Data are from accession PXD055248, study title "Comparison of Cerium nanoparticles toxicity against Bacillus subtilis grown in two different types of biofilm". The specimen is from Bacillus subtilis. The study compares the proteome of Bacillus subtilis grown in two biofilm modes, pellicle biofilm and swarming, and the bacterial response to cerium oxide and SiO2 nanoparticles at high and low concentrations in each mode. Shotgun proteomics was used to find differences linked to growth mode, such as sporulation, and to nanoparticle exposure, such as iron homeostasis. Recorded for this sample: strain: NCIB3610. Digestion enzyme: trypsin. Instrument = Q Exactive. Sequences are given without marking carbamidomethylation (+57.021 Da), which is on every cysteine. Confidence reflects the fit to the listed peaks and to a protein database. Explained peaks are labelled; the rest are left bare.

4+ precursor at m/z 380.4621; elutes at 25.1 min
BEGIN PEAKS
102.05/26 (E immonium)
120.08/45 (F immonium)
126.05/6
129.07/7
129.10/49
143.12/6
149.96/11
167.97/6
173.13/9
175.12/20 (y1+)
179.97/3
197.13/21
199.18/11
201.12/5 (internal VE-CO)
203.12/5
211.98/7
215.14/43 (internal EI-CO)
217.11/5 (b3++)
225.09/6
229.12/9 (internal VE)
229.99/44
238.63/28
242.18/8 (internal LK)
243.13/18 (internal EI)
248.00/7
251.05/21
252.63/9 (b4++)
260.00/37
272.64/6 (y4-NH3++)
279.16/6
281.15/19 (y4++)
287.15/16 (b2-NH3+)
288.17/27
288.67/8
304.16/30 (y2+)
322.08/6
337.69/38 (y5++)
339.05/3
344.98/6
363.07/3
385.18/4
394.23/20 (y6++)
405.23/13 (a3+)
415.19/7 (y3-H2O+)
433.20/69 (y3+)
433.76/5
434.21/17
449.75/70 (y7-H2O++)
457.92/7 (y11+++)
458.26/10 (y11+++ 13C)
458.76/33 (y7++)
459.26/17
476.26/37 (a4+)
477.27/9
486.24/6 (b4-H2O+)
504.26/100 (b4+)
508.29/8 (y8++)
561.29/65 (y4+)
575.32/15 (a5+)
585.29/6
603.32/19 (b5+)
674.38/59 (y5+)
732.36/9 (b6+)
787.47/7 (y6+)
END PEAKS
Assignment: FREAVEILKEER
ID confidence: confident, 99%
Competing matches: none in contention
Formula: C67H111N19O21
Protein match: Protein CotJC (cotJC, Q45538)
Position in protein: 172-183
Organism: Bacillus subtilis
Precursor neutral mass: 1517.819 Da
Stretches of unproven order: R2-E3